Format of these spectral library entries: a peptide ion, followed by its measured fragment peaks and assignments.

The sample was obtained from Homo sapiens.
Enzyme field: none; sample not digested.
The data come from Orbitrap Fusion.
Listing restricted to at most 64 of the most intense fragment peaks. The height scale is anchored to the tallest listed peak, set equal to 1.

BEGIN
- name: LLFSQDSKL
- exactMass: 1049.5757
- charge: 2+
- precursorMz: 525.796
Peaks
84.081 | 0.02 "imm. K-NH3"
86.096 | 0.26 "imm. L/I"
101.071 | 0.01 "imm. Q"
120.081 | 0.06 "imm. F"
129.102 | 0.07
132.102 | 0.02 "y1"
173.487 | 0.01
199.181 | 0.18 "a2"
216.098 | 0.02 "internal SQ"
216.134 | 0.02 "internal SK"
227.175 | 0.11 "b2"
244.093 | 0.01 "internal QD"
260.197 | 0.02 "y2"
314.099 | 0.01
331.125 | 0.02 "internal SQD"
347.229 | 0.03 "y3"
374.244 | 0.01 "b3"
462.256 | 0.02 "y4"
478.194 | 0.01 "internal FSQD"
565.224 | 0.01
590.316 | 0.02 "y5"
677.347 | 0.11 "y6"
680.371 | 0.01
693.320 | 0.02
806.404 | 0.03 "y7-H2O"
822.436 | 0.01
824.415 | 0.48 "y7"
919.488 | 0.07 "b8"
937.499 | 0.07 "y8"
951.486 | 0.02
1032.577 | 0.06
1050.581 | 1.00 "p"
END
How sure: confident

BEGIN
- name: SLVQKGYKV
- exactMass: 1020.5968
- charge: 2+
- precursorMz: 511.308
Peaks
84.081 | 0.02 "imm. K-NH3"
86.097 | 0.02 "imm. L/I"
129.102 | 0.05
173.129 | 0.11 "a2"
201.124 | 0.04 "b2"
228.135 | 0.01
239.151 | 0.01
246.182 | 0.01 "y2"
466.267 | 0.01 "y4"
477.284 | 0.01 "internal KGYK"
594.362 | 0.03 "y5"
605.342 | 0.01
704.411 | 0.02
705.400 | 0.02 "y6-NH3"
722.421 | 0.04 "y6"
821.490 | 0.09 "y7"
922.539 | 0.03
934.572 | 0.01 "y8"
1021.606 | 1.00 "p"
END
How sure: confident

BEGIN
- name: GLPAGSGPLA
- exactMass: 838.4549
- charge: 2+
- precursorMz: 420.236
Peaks
86.096 | 0.56 "imm. L/I"
90.055 | 0.45 "y1"
115.086 | 0.05
127.086 | 0.05 "internal GP-CO"
138.128 | 0.03
141.102 | 0.11 "internal PA-CO"
143.117 | 0.64 "a2"
155.081 | 0.10 "internal GP"
169.097 | 0.16 "internal PA"
171.113 | 0.24 "b2"
173.483 | 0.07
183.149 | 0.07 "internal LP-CO"
202.082 | 0.03 "internal GSG"
203.139 | 0.07 "y2"
211.144 | 0.05 "internal LP"
224.103 | 0.05
226.118 | 0.16 "internal PAG"
252.134 | 0.03
254.114 | 0.04
268.165 | 0.11 "b3"
283.140 | 0.03
295.140 | 0.19
297.038 | 0.03
299.135 | 0.03 "internal GSGP"
300.191 | 0.09 "y3"
311.207 | 0.03 "a4"
313.150 | 0.11 "internal PAGS"
325.150 | 0.03
339.202 | 0.06 "b4"
342.177 | 0.06
352.161 | 0.42
357.213 | 0.14 "y4"
370.172 | 0.87 "internal PAGSG"
394.208 | 0.04
396.224 | 0.03 "b5"
409.184 | 0.03
412.219 | 0.05
427.193 | 0.03
438.235 | 0.04
449.214 | 0.09
455.261 | 0.06 "a6"
465.245 | 0.07 "b6-H2O"
467.224 | 0.65 "internal PAGSGP"
483.256 | 0.18 "b6"
494.272 | 0.03
501.267 | 0.13 "y6"
504.258 | 0.03
512.283 | 0.25 "a7"
522.267 | 0.17 "b7-H2O"
540.278 | 0.69 "b7"
544.287 | 0.05
552.314 | 0.41
562.299 | 0.17
572.306 | 0.04 "y7"
580.309 | 0.93
609.336 | 0.03 "a8"
619.322 | 0.04 "b8-H2O"
637.331 | 0.57 "b8"
647.325 | 0.06
651.344 | 0.25 "y8-H2O"
669.356 | 1.00 "y8"
722.418 | 0.13 "a9"
732.404 | 0.11 "b9-H2O"
750.414 | 0.49 "b9"
END
How sure: confident

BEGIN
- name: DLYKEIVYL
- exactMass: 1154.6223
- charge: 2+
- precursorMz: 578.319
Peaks
84.081 | 0.04 "imm. K-NH3"
86.096 | 0.13 "imm. L/I"
119.049 | 0.02
120.080 | 0.01
129.102 | 0.05
132.102 | 0.13 "y1"
133.086 | 0.02
136.075 | 0.60 "imm. Y"
173.485 | 0.05
183.149 | 0.02
187.144 | 0.01
195.113 | 0.01
201.123 | 0.13 "a2"
215.139 | 0.03 "internal EI-CO"
229.118 | 0.09 "b2"
239.095 | 0.01
240.134 | 0.02
243.134 | 0.01 "internal EI"
244.155 | 0.01
249.160 | 0.02
275.139 | 0.01
277.153 | 0.02 "y2-H2O"
278.138 | 0.01
292.165 | 0.04 "internal YK"
295.165 | 0.39 "y2"
299.062 | 0.02
324.122 | 0.01
342.131 | 0.02
347.160 | 0.01
355.070 | 0.04
356.072 | 0.07
371.229 | 0.01 "internal KEI"
385.173 | 0.04
392.181 | 0.02 "b3"
394.236 | 0.02 "y3"
399.223 | 0.02
421.209 | 0.03 "internal YKE"
431.241 | 0.02 "b7++"
436.666 | 0.01
470.297 | 0.07 "internal KEIV"
508.327 | 0.01
512.274 | 0.02
512.771 | 0.12 "b8++"
520.277 | 0.03 "b4"
534.294 | 0.03 "internal LYKE"
565.403 | 0.01
569.314 | 0.05 "p-H2O++"
628.097 | 0.02
631.311 | 0.03 "b5-H2O"
633.360 | 0.10
649.319 | 0.13 "b5"
748.391 | 0.03
762.403 | 0.20 "b6"
764.460 | 0.03 "y6"
796.427 | 0.02
833.477 | 0.03 "a7"
843.456 | 0.02 "b7-H2O"
861.472 | 1.00 "b7"
880.452 | 0.02
911.448 | 0.02
927.517 | 0.20 "y7"
941.473 | 0.03
1024.534 | 0.45 "b8"
1155.626 | 0.41 "p"
END
How sure: confident

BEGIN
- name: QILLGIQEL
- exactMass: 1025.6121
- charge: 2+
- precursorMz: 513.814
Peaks
84.044 | 0.16 "imm. E-H2O"
86.096 | 0.92 "imm. L/I"
101.071 | 0.10 "a1"
102.055 | 0.06 "imm. E"
120.080 | 0.22
129.065 | 0.04
132.101 | 0.31 "y1"
143.118 | 0.44 "internal LG-CO"
171.112 | 0.13 "internal LG"
173.483 | 0.10
185.165 | 0.04
196.145 | 0.04
197.128 | 0.10
213.160 | 0.04
241.081 | 0.04
242.150 | 0.15 "b2"
243.134 | 0.25 "y2-H2O"
258.109 | 0.07 "internal QE"
260.161 | 0.08
261.144 | 0.08 "y2"
299.171 | 0.04 "internal GIQ"
338.208 | 0.04 "b3-NH3"
355.233 | 0.06 "b3"
371.193 | 0.07 "y3-H2O"
389.203 | 0.09 "y3"
412.256 | 0.05 "internal LGIQ"
427.301 | 0.06
428.214 | 0.03 "internal GIQE"
448.266 | 0.10
448.710 | 0.06
451.293 | 0.04 "b4-NH3"
457.222 | 0.04
504.262 | 0.04
507.329 | 0.06 "b5-H2O"
508.315 | 0.06 "b5-NH3"
525.340 | 0.17 "b5"
526.263 | 0.04
541.298 | 0.05 "y5-H2O"
559.307 | 0.04 "y5"
591.312 | 0.06
610.430 | 0.06 "a6"
617.364 | 0.05
619.304 | 0.06
620.415 | 0.03 "b6-H2O"
621.404 | 0.04
638.425 | 0.23 "b6"
639.348 | 0.14
654.383 | 0.07 "y6-H2O"
672.392 | 0.04 "y6"
738.377 | 0.08
742.337 | 0.07
748.472 | 0.05 "b7-H2O"
766.372 | 0.07
766.482 | 0.29 "b7"
814.469 | 0.03
838.391 | 0.04
855.422 | 0.46
857.403 | 0.11
867.436 | 0.03
894.433 | 0.18
895.524 | 0.23 "b8"
896.423 | 0.04
1008.514 | 0.18
1025.516 | 1.00
END
How sure: confident